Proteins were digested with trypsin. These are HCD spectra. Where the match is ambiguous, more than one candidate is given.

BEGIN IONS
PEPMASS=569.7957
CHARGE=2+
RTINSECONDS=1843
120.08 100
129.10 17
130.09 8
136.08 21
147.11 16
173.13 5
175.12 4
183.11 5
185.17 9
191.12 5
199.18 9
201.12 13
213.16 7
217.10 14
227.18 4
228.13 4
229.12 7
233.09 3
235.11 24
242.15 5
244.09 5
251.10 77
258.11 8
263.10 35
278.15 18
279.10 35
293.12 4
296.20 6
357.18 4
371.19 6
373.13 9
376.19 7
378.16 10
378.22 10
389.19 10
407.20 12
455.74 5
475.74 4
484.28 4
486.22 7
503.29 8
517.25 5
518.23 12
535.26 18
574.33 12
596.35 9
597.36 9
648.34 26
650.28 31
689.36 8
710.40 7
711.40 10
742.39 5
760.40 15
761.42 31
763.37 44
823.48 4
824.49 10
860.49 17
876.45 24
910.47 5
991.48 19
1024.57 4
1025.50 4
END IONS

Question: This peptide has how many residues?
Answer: 9 residues.

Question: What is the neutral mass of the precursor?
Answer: It is 1137.577 Da, since (m/z − 1.00728) × 2 gives that value.

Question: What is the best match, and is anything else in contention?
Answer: {"DYVILQEMK": "99%"}

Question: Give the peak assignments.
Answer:
mz,ion
129.10,y1-H2O
130.09,y1-NH3
136.08,imm Y
147.11,y1
251.10,a2
278.15,y2
279.10,b2
371.19,int. LQE
378.16,b3
407.20,y3
484.28,int. ILQE
517.25,y4-H2O
518.23,y4-NH3
535.26,y4
648.34,y5
761.42,y6
860.49,y7